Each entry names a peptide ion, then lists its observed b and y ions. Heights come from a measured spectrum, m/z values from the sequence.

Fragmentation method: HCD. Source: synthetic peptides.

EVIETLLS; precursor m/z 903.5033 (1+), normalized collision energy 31
229.12 <866> = b2
342.20 <999> = b3
471.24 <422> = b4
572.29 <799> = b5
685.38 <355> = b6

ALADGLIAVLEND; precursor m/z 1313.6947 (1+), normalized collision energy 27
185.13 <90> = b2
248.09 <100> = y2
377.13 <80> = y3
428.21 <220> = b5
490.21 <160> = y4
541.30 <809> = b6
654.38 <759> = b7
660.32 <260> = y6
725.42 <659> = b8
773.40 <150> = y7
824.49 <999> = b9
937.57 <270> = b10
1066.61 <140> = b11
1129.57 <70> = y11

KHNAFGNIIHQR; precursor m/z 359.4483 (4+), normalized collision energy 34
133.58 <20> = b2 2+
175.12 <659> = y1
190.61 <30> = b3 2+
219.12 <20> = b6 3+
220.62 <240> = y3 2+
226.12 <30> = b4 2+
266.16 <70> = b2
299.66 <10> = b5 2+
303.18 <370> = y2
333.71 <90> = y5 2+
380.20 <80> = b3
385.19 <80> = b7 2+
390.73 <50> = y6 2+
419.24 <270> = y7 2+
440.24 <999> = y3
441.73 <10> = b8 2+
451.24 <40> = b4
492.77 <40> = y8 2+
528.29 <10> = y9 2+
553.32 <569> = y4
655.33 <10> = b6
666.40 <100> = y5
769.37 <60> = b7
780.45 <20> = y6
837.47 <50> = y7

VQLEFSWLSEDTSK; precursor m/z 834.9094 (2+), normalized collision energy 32
147.11 <100> = y1
228.13 <999> = b2
234.14 <70> = y2
335.19 <90> = y3
341.22 <150> = b3
450.22 <170> = y4
470.26 <80> = b4
579.26 <170> = y5
666.29 <460> = y6
779.38 <300> = y7
965.46 <260> = y8
1052.49 <360> = y9
1199.56 <280> = y10
1328.60 <280> = y11
1441.68 <430> = y12